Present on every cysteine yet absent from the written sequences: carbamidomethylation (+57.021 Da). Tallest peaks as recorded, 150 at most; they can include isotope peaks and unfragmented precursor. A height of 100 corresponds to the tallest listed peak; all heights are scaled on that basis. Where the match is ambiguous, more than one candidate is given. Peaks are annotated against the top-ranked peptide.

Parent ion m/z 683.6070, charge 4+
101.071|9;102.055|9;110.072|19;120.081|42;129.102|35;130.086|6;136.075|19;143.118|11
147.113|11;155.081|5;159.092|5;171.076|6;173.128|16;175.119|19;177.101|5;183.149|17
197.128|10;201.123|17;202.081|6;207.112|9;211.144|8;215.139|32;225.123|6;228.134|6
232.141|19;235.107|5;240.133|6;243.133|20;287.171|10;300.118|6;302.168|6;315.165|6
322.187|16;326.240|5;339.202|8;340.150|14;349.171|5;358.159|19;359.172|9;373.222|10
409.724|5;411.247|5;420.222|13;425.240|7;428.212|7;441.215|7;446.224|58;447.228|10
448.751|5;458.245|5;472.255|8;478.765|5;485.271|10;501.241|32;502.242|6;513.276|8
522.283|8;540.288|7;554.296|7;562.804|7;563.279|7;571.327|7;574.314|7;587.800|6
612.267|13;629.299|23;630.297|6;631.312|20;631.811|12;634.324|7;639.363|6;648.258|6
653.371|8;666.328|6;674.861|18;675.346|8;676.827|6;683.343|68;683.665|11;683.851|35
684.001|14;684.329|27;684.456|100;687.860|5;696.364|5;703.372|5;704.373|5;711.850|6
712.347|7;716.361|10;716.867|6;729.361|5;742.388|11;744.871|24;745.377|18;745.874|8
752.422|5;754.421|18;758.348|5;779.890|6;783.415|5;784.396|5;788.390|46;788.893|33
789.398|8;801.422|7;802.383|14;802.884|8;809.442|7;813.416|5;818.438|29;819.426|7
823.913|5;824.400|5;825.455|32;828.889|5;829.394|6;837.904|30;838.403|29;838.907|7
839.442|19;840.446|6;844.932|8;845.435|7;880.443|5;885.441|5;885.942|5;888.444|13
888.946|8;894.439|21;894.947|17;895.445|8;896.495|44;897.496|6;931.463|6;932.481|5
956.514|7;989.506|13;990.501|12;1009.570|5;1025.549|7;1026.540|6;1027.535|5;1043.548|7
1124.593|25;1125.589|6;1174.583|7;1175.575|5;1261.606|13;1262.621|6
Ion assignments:
147.113  y1 +K
349.171  y3 +SD
446.224  y4 +P
574.314  y5 +K
818.438  y7 +PF
409.724  y7++
932.481  y8 +N
989.506  y9 +G
1174.583  y11 +GQ
587.800  y11++
1261.606  y12 +S
631.312  y12++
687.860  y13++ +I
716.361  y14++ +G
744.871  y15++ +G
788.390  y16++ +S
844.932  y17++ +I
888.444  y18++ +S
243.133  b2 +IE
485.271  b4 +KN
752.422  b7 +PGL
809.442  b8 +G
956.514  b9 +F
478.765  b9++
1043.548  b10 +S
522.283  b10++
129.102  y1-H2O
130.086  y1-NH3
428.212  y4-H2O
703.372  y6-H2O
801.422  y7-NH3
779.890  y16-NH3++
225.123  b2-H2O
1025.549  b10-H2O
513.276  b10-H2O++
215.139  a2
202.081  internal SGG
228.134  internal GLG
300.118  internal PSD
315.165  internal ISGG
359.172  internal NPF
373.222  internal PFK
472.255  internal PGLGF
101.071  Q immonium
102.055  E immonium
120.081  F immonium
447.228  y4 isotope
631.811  y12++ isotope
716.867  y14++ isotope
745.377  y15++ isotope
745.874  y15++ 2nd isotope
788.893  y16++ isotope
789.398  y16++ 2nd isotope
845.435  y17++ isotope
888.946  y18++ isotope
990.501  y9 isotope
Best hit: IEKNPGLGFSISGGISGQGNPFKPSDK 0.99
Modifications: none
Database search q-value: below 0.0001
From protein: Leucine-rich repeat-containing protein 7 (Lrrc7, Q80TE7)
Organism: Mus musculus
Neutral mass: 2730.399 Da

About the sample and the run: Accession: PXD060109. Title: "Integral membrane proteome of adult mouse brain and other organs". The sample analysed here came from Mus musculus. Experimental condition: genotype: wild type; material: forebrain; extract: integral membrane fraction (carbonate-extracted); time: adult. Proteolysis was carried out with trypsin.